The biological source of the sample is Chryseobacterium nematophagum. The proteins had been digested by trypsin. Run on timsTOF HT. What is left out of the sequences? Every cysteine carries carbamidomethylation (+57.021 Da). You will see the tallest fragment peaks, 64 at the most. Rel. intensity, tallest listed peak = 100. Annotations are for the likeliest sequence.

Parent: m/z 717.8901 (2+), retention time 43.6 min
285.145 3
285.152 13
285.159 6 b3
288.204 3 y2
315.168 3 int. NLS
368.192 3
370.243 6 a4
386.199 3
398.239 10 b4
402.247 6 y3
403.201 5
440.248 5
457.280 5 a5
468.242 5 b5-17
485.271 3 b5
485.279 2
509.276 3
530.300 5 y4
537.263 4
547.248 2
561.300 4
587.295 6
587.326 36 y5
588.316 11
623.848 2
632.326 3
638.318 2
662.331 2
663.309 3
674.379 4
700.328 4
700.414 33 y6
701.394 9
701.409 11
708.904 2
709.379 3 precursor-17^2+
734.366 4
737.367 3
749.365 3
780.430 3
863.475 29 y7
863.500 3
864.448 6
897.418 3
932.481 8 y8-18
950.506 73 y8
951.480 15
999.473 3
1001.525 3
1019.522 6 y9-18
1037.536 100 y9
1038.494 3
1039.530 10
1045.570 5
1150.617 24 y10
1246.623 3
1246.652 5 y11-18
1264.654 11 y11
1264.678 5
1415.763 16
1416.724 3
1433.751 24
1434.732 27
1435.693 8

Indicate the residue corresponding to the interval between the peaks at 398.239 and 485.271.
Gap of 87.032 observed, consistent with residue mass 87.032 for serine (S).

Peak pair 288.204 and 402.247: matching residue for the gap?
It works out to 114.043, which fits asparagine (N) (residue mass 114.043).

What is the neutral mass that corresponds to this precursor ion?
Taking the proton mass 1.00728 off the m/z and then multiplying by 2 gives 1433.766 Da.

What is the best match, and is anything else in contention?
AVNLSSYIGQNIR - very strong, 99%

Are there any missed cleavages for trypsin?
None were missed.

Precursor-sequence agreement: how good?
The expected m/z is 717.8886, making the error +2.1 ppm.

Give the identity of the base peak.
mz=1037.536; ion=y9; description=the last 9 residues (SSYIGQNIR), charge 1+